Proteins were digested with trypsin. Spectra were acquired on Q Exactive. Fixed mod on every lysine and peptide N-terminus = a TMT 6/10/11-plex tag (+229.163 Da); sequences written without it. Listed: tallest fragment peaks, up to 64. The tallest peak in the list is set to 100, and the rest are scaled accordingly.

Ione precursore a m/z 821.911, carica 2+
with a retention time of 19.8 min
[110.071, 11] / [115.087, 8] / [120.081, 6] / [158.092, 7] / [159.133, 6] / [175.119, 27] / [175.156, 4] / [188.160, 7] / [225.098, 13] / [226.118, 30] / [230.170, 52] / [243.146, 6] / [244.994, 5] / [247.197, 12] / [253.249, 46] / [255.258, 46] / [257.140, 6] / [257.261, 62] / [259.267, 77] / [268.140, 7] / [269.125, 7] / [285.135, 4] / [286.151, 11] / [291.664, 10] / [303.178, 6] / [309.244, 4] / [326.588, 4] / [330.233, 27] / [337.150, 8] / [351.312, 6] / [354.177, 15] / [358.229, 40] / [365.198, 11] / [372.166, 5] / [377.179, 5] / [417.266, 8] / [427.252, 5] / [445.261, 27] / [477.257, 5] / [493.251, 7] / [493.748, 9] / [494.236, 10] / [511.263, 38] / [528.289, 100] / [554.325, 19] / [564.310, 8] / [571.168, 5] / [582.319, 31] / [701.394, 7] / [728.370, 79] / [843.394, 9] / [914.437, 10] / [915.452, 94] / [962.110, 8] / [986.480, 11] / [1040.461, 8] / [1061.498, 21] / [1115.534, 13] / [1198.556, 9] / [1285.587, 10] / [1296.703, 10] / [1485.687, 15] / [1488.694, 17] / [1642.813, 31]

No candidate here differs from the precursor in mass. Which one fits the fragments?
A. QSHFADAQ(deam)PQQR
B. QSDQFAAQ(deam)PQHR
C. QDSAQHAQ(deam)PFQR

Best fit: A

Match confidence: almost certain
Ion assignments:
  110.071 immonium H
  120.081 immonium F
  158.092 y1-NH3
  175.119 y1
  225.098 SH internal
  226.118 PQ internal
  230.170 whole tag
  257.140 HF-CO internal
  285.135 HF internal
  286.151 y2-NH3
  303.178 y2
  330.233 a1
  354.177 PQQ internal
  358.229 b1
  372.166 SHF internal
  417.266 a2
  427.252 b2-H2O
  445.261 b2
  493.748 b7 2+
  511.263 y4-NH3
  528.289 y4
  554.325 a3
  564.310 b3-H2O
  582.319 b3
  728.370 y6
  843.394 y7
  914.437 y8
  915.452 b6
  986.480 b7
  1061.498 y9
  1115.534 b8
  1198.556 y10
  1285.587 y11
  1642.813 precursor